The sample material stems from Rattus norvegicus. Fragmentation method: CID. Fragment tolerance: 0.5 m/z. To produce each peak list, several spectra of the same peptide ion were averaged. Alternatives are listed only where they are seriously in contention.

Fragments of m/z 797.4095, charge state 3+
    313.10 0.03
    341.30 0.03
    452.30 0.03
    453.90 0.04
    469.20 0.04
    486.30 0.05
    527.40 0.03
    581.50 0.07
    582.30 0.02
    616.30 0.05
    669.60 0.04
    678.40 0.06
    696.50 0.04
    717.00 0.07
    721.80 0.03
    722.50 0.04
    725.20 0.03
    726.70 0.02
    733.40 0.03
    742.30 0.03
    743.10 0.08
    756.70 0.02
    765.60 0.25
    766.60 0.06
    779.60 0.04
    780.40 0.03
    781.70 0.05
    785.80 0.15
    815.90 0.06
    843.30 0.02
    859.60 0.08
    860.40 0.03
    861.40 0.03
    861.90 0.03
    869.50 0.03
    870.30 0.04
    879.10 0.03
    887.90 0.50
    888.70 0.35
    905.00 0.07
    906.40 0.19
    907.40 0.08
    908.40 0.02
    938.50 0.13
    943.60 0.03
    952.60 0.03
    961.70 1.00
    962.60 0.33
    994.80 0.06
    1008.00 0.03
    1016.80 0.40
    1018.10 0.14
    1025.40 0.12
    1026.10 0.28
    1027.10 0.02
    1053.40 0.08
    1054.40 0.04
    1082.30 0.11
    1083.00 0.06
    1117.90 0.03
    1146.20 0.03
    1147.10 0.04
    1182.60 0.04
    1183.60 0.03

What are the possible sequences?
1. VGALQFGSTPHLEFPLDAFSTR, 99%

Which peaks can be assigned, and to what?
961.70 (y17++) | 887.90 (y16++) | 765.60 (y13++) | 906.40 (y8) | 1025.40 (y18++) | 1082.30 (y19++) | 907.40 (y8 iso1) | 1053.40 (y9) | 859.60 (y15++) | 717.00 (y12++) | 815.90 (y14++) | 616.30 (b6) | 469.20 (b5) | 1054.40 (y9 iso1) | 1182.60 (y10) | 742.30 (b8-H2O) | 341.30 (b4) | 1146.20 (y21++) | 1183.60 (y10 iso1) | 861.40 (b9)

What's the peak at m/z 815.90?
m/z 815.90, ion y14++, the last 14 residues (TPHLEFPLDAFSTR), charge 2+.

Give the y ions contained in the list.
y8, y9, y10, y12, y13, y14, y15, y16, y17, y18, y19 and y21.